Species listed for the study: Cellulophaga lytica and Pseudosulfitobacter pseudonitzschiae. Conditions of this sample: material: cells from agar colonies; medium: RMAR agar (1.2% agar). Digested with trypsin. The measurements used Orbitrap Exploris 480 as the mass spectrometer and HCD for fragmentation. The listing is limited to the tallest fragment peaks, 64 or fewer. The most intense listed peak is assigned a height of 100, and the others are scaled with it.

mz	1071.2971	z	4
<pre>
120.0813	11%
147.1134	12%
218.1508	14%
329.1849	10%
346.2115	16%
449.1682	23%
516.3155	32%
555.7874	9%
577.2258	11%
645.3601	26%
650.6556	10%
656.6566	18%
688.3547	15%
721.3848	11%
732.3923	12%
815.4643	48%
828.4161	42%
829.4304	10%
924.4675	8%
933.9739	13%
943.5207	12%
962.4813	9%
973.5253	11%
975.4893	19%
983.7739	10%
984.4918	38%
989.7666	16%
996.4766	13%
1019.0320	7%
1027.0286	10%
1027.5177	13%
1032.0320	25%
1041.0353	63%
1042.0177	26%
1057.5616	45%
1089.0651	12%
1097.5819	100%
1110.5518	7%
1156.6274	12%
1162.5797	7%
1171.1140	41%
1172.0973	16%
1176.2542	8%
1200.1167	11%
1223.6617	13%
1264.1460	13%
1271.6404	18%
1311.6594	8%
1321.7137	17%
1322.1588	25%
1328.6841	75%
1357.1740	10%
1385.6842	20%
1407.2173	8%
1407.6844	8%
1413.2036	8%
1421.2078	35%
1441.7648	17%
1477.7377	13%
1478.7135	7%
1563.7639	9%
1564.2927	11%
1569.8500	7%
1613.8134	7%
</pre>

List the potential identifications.
VILRDNFDHIFGNNPNTLIFGEDAGAIGDVNQGLEGLQAK (99%)

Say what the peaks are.
imm F (120.0813) | y1+ (147.1134) | y2+ (218.1508) | y3-NH3+ (329.1849) | y3+ (346.2115) | internal FGED (449.1682) | y5+ (516.3155) | b9++ (555.7874) | y6+ (645.3601) | b17+++ (656.6566) | y14++ (721.3848) | y8+ (815.4643) | b14++ (828.4161) | b16++ (933.9739) | y9+ (943.5207) | y20-H2O++ (962.4813) | b8+ (973.5253) | b17-H2O++ (975.4893) | b17++ (984.4918) | b18-H2O++ (1032.0320) | b18++ (1041.0353) | y10+ (1057.5616) | b19-NH3++ (1089.0651) | b19++ (1097.5819) | b9+ (1110.5518) | y11+ (1156.6274) | b20-NH3++ (1162.5797) | b20++ (1171.1140) | y24-NH3++ (1200.1167) | b10+ (1223.6617) | b22++ (1264.1460) | y12+ (1271.6404) | y13-NH3+ (1311.6594) | y13+ (1328.6841) | b24++ (1357.1740) | b25++ (1385.6842) | b26++ (1421.2078) | y14+ (1441.7648) | b27++ (1477.7377) | b29++ (1563.7639) | y16+ (1569.8500)

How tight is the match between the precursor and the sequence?
Theoretical m/z 1071.2936; mass error +3.2 ppm.

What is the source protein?
3-methyl-2-oxobutanoate dehydrogenase (2-methylpropanoyl-transferring) (Celly_2779, F0RB19, Cellulophaga lytica), residues 473 to 512.